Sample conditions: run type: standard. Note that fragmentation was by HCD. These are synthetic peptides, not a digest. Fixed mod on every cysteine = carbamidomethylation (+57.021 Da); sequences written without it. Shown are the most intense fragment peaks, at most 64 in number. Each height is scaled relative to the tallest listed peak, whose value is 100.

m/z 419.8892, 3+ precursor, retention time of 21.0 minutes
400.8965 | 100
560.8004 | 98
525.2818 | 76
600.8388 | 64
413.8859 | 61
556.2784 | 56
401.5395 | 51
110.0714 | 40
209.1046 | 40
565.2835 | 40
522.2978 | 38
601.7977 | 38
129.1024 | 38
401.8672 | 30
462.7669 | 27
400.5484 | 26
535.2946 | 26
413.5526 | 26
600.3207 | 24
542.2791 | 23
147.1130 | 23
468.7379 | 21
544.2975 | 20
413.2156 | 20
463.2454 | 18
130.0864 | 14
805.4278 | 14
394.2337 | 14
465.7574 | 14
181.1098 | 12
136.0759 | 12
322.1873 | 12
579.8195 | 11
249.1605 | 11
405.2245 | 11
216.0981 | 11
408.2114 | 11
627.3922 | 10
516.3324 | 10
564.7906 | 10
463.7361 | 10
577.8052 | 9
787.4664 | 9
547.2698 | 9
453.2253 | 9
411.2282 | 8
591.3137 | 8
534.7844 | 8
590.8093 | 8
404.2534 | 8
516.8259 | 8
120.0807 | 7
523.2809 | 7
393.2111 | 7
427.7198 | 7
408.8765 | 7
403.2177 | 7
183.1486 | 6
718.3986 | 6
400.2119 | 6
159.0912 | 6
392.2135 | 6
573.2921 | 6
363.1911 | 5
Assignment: HALMSGTRAWK
Confidence: high
PTMs: none | Calculated mass: 1256.6448 Da | Order taken from the database: G6-R8
Assignments: H immonium (110.0714); y1-H2O (129.1024); y1-NH3 (130.0864); y1 (147.1130); W immonium (159.0912); a2 (181.1098); b2 (209.1046); b3 (322.1873); y7++ (403.2177); precursor-H2O+++ (413.8859); b8++ (427.7198); b4 (453.2253); b9++ (463.2454); y8++ (468.7379); y9++ (525.2818); b10-H2O++ (547.2698); b10++ (556.2784); y10++ (560.8004); y6 (718.3986); y7 (805.4278)